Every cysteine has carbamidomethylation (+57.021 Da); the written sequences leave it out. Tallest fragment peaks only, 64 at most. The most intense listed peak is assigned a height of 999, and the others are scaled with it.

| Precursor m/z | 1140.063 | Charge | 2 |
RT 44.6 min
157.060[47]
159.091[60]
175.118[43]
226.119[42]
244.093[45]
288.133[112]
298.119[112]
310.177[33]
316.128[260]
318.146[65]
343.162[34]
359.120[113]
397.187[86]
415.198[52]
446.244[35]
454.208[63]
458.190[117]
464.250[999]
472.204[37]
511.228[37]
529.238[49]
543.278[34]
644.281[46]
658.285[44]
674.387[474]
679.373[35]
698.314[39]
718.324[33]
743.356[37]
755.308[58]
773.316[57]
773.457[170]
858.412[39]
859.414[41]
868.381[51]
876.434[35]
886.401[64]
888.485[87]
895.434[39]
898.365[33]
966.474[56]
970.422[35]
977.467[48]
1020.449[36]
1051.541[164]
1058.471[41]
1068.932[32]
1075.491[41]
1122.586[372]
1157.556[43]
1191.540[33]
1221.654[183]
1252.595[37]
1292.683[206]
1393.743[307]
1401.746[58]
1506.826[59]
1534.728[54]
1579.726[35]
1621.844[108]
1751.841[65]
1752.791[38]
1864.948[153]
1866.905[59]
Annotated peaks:
159.091,immonium W
244.093,int. GGE
288.133,a2
298.119,b2-H2O
310.177,y2
316.128,b2
318.146,int. PGY
343.162,int. VGGE
359.120,int. GGED
397.187,b3-H2O
415.198,b3
446.244,y4-H2O
454.208,b4-H2O
464.250,y4
511.228,b5-H2O
529.238,b5
658.285,b6
674.387,y6
755.308,b7-H2O
773.316,b7
773.457,y7
868.381,b8-H2O
886.401,b8
888.485,y8
1051.541,y9
1058.471,b10
1122.586,y10
1157.556,b11
1221.654,y11
1292.683,y12
1393.743,y13
1506.826,y14
1621.844,y15
1864.948,y18
Putative IDs:
1) EWVGGEDITAVAYDVPIPGYK, confident
Modified residues: none
Elemental formula: C106H155N23O33
Intensity explained: 78%
Cleavages seen: 15 of 20
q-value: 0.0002

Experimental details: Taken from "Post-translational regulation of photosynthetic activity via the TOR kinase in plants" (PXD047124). Sample organism: Nicotiana benthamiana. Recorded for this sample: material: leaf; treatment: biotin labelling; time: 30 min; extract: streptavidin enrichment of biotinylated proteins. Digestion enzyme: trypsin. The instrument was Q Exactive, and the fragmentation method was HCD.